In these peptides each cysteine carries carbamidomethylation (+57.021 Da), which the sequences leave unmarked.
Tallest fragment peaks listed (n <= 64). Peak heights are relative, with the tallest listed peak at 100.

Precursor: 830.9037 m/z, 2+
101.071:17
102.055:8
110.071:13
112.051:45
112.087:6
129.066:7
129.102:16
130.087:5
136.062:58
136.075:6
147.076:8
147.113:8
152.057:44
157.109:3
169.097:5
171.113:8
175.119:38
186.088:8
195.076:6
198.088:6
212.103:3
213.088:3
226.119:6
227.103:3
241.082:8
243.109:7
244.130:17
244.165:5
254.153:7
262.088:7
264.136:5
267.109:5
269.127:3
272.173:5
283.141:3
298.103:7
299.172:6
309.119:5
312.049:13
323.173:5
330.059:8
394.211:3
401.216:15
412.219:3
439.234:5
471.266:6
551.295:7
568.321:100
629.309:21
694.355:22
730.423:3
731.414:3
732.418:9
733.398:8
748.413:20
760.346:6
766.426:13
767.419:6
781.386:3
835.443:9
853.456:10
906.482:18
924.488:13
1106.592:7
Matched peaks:
* 175.119 = y1
* 471.266 = y4
* 568.321 = y5
* 766.426 = y7
* 853.456 = y8
* 924.488 = y9
* 171.113 = b2
* 299.172 = b3
* 157.109 = y1-H2O
* 551.295 = y5-NH3
* 748.413 = y7-H2O
* 835.443 = y8-H2O
* 906.482 = y9-H2O
* 1106.592 = y11-H3PO4
* 439.234 = b5-H2O
* 243.109 = internal GQG
* 394.211 = internal PPAQ
* 101.071 = imm Q
* 112.087 = imm R-NH3
* 767.419 = y7 isotope
Best match: LGQGTS(+79.97)IASPTPPAQR
Estimated probability: 80%
Could also be: LGQGT(+79.97)SIASPTPPAQR (prob. 10%); LGQGTSIAS(+79.97)PTPPAQR (prob. 5%)
Localization is not certain.

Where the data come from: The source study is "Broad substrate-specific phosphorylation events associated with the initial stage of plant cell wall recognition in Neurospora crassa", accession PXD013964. The sample originates from Neurospora crassa. Recorded for this sample: strain: FGSC 2489; genotype: wild type; medium: Vogel's salts, pre-grown on 2% sucrose; treatment: D-galacturonic acid + L-rhamnose; dose: 1 mM each; time: 2 minute; extract: IMAC phosphopeptide enrichment. Spectra from Q Exactive.